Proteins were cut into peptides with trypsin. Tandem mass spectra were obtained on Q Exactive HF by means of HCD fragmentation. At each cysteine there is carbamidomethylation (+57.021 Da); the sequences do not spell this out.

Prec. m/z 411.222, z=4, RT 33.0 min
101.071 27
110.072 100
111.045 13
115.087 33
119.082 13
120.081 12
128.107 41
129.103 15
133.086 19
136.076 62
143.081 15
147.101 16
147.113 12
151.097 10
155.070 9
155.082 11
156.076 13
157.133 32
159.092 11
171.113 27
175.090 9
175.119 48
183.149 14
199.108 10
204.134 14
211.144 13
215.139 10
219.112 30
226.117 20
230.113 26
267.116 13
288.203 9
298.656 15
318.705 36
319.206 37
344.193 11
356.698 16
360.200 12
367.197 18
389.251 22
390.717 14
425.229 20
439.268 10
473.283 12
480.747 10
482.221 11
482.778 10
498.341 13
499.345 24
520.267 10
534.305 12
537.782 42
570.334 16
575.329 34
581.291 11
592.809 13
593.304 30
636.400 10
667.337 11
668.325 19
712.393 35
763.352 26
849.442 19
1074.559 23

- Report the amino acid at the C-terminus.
  R, arginine.

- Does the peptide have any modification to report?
  No, none to report.

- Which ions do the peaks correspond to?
  y1 at 175.12 | y2 at 288.20 | y3 at 389.25 | y4 at 575.33 | y5 at 712.39 | y5(2+) at 356.70 | y6 at 849.44 | y6(2+) at 425.23 | y8 at 1074.56 | y8(2+) at 537.78 | b2 at 211.14 | y7-NH3(2+) at 480.75 | y9-H2O(2+) at 592.81 | y9-NH3(2+) at 593.30 | a2 at 183.15 | imm Q at 101.07 | imm H at 110.07 | imm W at 159.09

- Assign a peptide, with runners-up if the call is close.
  - LPTQQPQHHWTLR (confidence 0.99)

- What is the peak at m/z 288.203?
  That's y2 at m/z 288.203, in other words the last 2 residues (LR), charge 1+.